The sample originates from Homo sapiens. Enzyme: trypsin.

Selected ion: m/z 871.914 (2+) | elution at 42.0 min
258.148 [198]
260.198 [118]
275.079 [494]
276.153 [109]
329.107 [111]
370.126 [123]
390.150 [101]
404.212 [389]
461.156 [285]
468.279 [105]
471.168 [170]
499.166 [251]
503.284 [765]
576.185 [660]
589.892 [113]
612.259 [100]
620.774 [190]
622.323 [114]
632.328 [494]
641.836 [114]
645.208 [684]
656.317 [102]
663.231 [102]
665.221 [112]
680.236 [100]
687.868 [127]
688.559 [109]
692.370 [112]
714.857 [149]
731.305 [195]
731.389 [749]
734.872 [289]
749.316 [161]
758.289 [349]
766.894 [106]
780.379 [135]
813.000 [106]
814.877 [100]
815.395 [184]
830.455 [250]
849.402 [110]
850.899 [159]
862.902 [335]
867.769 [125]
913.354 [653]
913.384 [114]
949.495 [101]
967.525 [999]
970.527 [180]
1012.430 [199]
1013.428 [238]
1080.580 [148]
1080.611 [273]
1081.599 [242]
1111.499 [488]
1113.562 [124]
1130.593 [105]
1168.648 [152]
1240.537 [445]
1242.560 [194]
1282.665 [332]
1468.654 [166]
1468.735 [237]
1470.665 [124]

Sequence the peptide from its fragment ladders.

Charge 2+ and m/z 871.914 put the neutral mass of the precursor at 1741.813 Da.

From the C-terminus, the y series, with water plus one proton (19.018) as its origin:
y2 276.153: +257.135 = a gap that fits A + W, or E + K, or R + T (order open)
y3 404.212: +128.059 = Q
y4 503.284: +99.072 = V
y5 632.328: +129.044 = E
y6 731.389: +99.061 = V
y7 830.455: +99.066 = V
y8 967.525: +137.070 = H
y9 1080.611: +113.086 = L/I
y11 1282.665: +202.054 = a gap that fits D + S (order open)
y12 1468.735: +186.070 = W
Whole peptide (MH+) minus the last y ion: 274.09 = a gap that fits C(+57.02) + N (order open)

b series, N-terminal end first, starting from the mass of a proton (1.007):
b2 275.079: +274.072 = a gap that fits C(+57.02) + N (order open)
b3 461.156: +186.077 = W
b4 576.185: +115.029 = D
b5 663.231: +87.046 = S
b7 913.354: +250.123 = a gap that fits H + L/I (order open)
b8 1012.430: +99.076 = V
b9 1111.499: +99.069 = V
b10 1240.537: +129.038 = E

From these steps alone: <gap 274.072>WDSLHVVEVQ<gap 257.135>. L = Leu or Ile.

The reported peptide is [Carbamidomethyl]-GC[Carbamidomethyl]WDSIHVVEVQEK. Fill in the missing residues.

274.072: [Carbamidomethyl]-GC[Carbamidomethyl], 274.074 by calculation
257.135: EK, 257.138 by calculation
The peptide's calculated mass is 1741.809 Da.

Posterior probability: 0.90
Annotation:
258.148	y2-H2O
275.079	b2
276.153	y2
404.212	y3
461.156	b3
503.284	y4
576.185	b4
620.774	b10^2+
632.328	y5
641.836	y11^2+
645.208	b5-H2O
663.231	b5
731.389	y6
734.872	y12^2+
758.289	b6-H2O
814.877	y13^2+
830.455	y7
862.902	parent-H2O^2+
913.354	b7
949.495	y8-H2O
967.525	y8
1012.430	b8
1013.428	b8 isotope
1080.611	y9
1111.499	b9
1240.537	b10
1282.665	y11
1468.735	y12